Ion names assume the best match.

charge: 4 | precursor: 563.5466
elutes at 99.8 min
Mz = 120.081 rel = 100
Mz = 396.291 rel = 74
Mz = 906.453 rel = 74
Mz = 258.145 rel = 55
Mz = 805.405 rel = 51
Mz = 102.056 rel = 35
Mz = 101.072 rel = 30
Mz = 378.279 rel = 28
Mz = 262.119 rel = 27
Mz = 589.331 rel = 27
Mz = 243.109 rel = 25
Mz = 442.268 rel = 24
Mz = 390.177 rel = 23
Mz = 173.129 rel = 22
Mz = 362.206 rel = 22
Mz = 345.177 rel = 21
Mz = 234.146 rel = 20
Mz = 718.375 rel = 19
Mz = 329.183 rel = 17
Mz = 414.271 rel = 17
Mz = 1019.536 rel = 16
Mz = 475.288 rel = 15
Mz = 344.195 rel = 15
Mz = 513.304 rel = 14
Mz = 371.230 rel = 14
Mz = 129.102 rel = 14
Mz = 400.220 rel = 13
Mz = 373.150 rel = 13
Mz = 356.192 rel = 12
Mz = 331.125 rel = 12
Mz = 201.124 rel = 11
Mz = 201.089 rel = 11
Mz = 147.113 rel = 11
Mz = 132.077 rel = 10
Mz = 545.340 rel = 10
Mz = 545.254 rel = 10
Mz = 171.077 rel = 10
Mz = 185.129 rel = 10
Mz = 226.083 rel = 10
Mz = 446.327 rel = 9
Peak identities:
m/z 147.113: y1
m/z 234.146: y2
m/z 362.206: y3
m/z 475.288: y4
m/z 589.331: y5
m/z 718.375: y6
m/z 805.405: y7
m/z 906.453: y8
m/z 1019.536: y9
m/z 258.145: b3
m/z 371.230: b4
m/z 442.268: b5
m/z 513.304: b6
m/z 129.102: y1-H2O
m/z 344.195: y3-H2O
m/z 345.177: y3-NH3
m/z 414.271: a5
m/z 173.129: int(SI-CO)
m/z 185.129: int(LA)
m/z 201.089: int(AE)
m/z 201.124: int(SI)
m/z 243.109: int(NQ)
m/z 262.119: int(FN)
m/z 329.183: int(LQS)
m/z 331.125: int(SEN)
m/z 356.192: int(NQL)
m/z 390.177: int(FNQ)
m/z 101.072: Q immonium
m/z 102.056: E immonium
m/z 120.081: F immonium
Match: SGILAAESIFNQLTSENLQSK as its M+1 isotope
How sure: 90%
Other contenders: none in contention
Modifications: none; Chemical formula: C97H160N26O35; Share of listed intensity explained: 80%; Cleavages seen: 13 of 20; From protein: Electron transfer flavoprotein-ubiquinone oxidoreductase, mitochondrial (ETFDH, Q16134); Neutral mass: 2250.157 Da (M+1 peak)

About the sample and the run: The sample derives from Homo sapiens. Recorded for this sample: material: liver tissue; method: LC-MS/MS, Q Exactive HF. Proteolysis was carried out with trypsin. Peptides were fragmented with HCD.